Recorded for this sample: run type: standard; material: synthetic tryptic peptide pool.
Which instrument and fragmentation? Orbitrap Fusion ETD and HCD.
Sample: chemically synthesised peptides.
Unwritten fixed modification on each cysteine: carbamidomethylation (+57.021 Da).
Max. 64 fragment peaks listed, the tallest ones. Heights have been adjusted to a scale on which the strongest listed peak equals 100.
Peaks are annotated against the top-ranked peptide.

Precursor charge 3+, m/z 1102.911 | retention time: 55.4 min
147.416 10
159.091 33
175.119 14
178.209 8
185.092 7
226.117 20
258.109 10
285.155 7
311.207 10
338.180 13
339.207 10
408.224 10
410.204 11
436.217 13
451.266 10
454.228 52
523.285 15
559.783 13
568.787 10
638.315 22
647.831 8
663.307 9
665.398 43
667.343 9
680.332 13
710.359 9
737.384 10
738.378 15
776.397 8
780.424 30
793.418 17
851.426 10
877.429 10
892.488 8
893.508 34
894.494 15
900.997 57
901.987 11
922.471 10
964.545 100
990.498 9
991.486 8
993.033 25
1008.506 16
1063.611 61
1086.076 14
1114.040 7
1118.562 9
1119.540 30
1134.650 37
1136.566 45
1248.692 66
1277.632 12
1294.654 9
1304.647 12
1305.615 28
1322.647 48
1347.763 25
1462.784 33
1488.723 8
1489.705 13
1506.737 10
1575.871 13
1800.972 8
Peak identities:
m/z 175.119: y(1) +R
m/z 338.180: y(2) +Y
m/z 451.266: y(3) +L
m/z 665.398: y(5) +TL
m/z 780.424: y(6) +D
m/z 893.508: y(7) +L
m/z 964.545: y(8) +A
m/z 1063.611: y(9) +V
m/z 1134.650: y(10) +A
m/z 1248.692: y(11) +N
m/z 1347.763: y(12) +V
m/z 1462.784: y(13) +D
m/z 1575.871: y(14) +L
m/z 1800.972: y(17) +PGA
m/z 900.997: y(17)^2
m/z 993.033: y(19)^2 +PS
m/z 1086.076: y(20)^2 +W
m/z 258.109: b(2) +QE
m/z 680.332: b(6)
m/z 793.418: b(7) +L
m/z 1008.506: b(9) +TN
m/z 1136.566: b(10) +Q
m/z 568.787: b(10)^2
m/z 1322.647: b(11) +W
m/z 710.359: b(12)^2 +P
m/z 1506.737: b(13) +S
m/z 892.488: y(17)-NH3^2
m/z 454.228: b(4)-H2O
m/z 663.307: b(6)-NH3
m/z 776.397: b(7)-NH3
m/z 877.429: b(8)-NH3
m/z 990.498: b(9)-H2O
m/z 991.486: b(9)-NH3
m/z 1118.562: b(10)-H2O
m/z 1119.540: b(10)-NH3
m/z 559.783: b(10)-H2O^2
m/z 1304.647: b(11)-H2O
m/z 1305.615: b(11)-NH3
m/z 1488.723: b(13)-H2O
m/z 1489.705: b(13)-NH3
m/z 1114.040: b(21)-NH3^2
m/z 1294.654: a(11)
m/z 185.092: internal PS
m/z 226.117: internal PGA
m/z 285.155: internal VNA
m/z 339.207: internal PGAL
m/z 410.204: internal PSPGA
m/z 523.285: internal PSPGAL
m/z 159.091: W immonium
Best match: QELTAHLTNQWPSPGALDVNAVALDTLLYR (confident, 99%)
Modified residues: none; Matched intensity: 87%; Bond coverage: 21 of 29; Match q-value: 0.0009